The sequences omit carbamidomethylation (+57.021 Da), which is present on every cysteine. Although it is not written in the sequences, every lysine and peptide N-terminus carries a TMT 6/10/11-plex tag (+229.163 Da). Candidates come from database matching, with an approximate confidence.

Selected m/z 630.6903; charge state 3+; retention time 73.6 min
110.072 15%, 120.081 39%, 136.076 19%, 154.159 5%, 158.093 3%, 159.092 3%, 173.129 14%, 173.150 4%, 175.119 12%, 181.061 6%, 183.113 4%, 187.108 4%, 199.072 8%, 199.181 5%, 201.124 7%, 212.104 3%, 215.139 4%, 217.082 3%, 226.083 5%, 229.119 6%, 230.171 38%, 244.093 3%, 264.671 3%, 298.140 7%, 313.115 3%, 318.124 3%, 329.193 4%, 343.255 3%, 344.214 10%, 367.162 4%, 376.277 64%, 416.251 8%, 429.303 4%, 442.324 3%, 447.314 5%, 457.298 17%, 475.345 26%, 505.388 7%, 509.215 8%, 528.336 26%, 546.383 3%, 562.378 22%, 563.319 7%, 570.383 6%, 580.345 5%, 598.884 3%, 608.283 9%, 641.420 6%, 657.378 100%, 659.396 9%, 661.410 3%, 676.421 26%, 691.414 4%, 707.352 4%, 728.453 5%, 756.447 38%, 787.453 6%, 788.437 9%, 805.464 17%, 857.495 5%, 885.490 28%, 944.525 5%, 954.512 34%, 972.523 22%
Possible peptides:
- NLAEVESIENSVK, 99%
Molecular formula: C76[13C]8H142N18[15N]2O28; Calculated monoisotopic mass: 1889.0512 Da; Mass error: -1.1 ppm; Neutral mass: 1889.049 Da; Residues the ladder does not order: none
Fragment matches: 376.277 [y1] | 475.345 [y2] | 562.378 [y3] | 676.421 [y4] | 805.464 [y5] | 344.214 [b1] | 457.298 [b2] | 528.336 [b3] | 657.378 [b4] | 756.447 [b5] | 885.490 [b6] | 972.523 [b7] | 659.396 [y4-NH3] | 787.453 [y5-H2O] | 788.437 [y5-NH3] | 954.512 [b7-H2O] | 429.303 [a2] | 728.453 [a5] | 857.495 [a6] | 944.525 [a7] | 173.129 [internal SI-CO] | 183.113 [internal SI-H2O] | 187.108 [internal SV] | 199.072 [internal ES-H2O] | 201.124 [internal SI] | 217.082 [internal ES] | 226.083 [internal EN-H2O] | 229.119 [internal EV] | 244.093 [internal EN] | 230.171 [whole tag]

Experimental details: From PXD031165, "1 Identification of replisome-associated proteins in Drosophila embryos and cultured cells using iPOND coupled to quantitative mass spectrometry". Taxon: Drosophila melanogaster. Proteins were proteolysed with trypsin. Ions fragmented via HCD.